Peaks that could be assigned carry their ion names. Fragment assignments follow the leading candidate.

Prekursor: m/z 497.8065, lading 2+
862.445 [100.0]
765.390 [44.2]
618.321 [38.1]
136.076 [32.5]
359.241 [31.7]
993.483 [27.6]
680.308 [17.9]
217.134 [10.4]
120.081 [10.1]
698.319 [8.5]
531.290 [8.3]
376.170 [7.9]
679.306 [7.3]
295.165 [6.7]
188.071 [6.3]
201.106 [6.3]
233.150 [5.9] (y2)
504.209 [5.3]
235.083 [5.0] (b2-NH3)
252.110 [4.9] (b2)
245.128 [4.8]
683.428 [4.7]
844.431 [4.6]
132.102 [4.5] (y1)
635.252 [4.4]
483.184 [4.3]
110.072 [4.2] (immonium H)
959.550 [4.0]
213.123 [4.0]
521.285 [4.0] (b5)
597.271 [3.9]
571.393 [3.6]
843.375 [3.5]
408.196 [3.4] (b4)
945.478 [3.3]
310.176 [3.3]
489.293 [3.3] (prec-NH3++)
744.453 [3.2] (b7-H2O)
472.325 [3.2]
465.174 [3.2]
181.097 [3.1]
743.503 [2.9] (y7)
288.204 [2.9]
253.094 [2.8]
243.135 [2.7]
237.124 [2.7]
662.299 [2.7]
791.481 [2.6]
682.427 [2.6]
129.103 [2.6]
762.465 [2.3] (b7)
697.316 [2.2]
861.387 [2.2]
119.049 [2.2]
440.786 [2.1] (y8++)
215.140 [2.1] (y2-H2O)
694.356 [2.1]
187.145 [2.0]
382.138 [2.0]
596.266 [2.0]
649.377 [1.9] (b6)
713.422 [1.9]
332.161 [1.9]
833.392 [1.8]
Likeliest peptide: NHGVLKITI
Probability: 0.90
Molecular formula: C45H79N13O12 | Theoretical neutral mass: 993.5971 Da | From protein: Protein ARV1 (ARV1, Q9H2C2) | Position in protein: 49-57 | Species: Homo sapiens | Observed mass: 993.598 Da | Order not fixed by the main ion series: G3-V4
Probable co-eluting peptide: MPFSGDIRA, charge 2, m/z 497.25; its peaks: y3 at 359.241, b3 at 376.170, y5 at 531.290, y6 at 618.321, b6 at 635.252, y7 at 765.390, y8 at 862.445

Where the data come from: The sample originates from Homo sapiens. Conditions of this sample: material: primary tumor tissue (colon); clinical group: colorectal adenocarcinoma; extract: HLA class I peptides (W6/32 immunoprecipitation). Enzyme field: none; sample not digested. These spectra were measured on Orbitrap Ascend.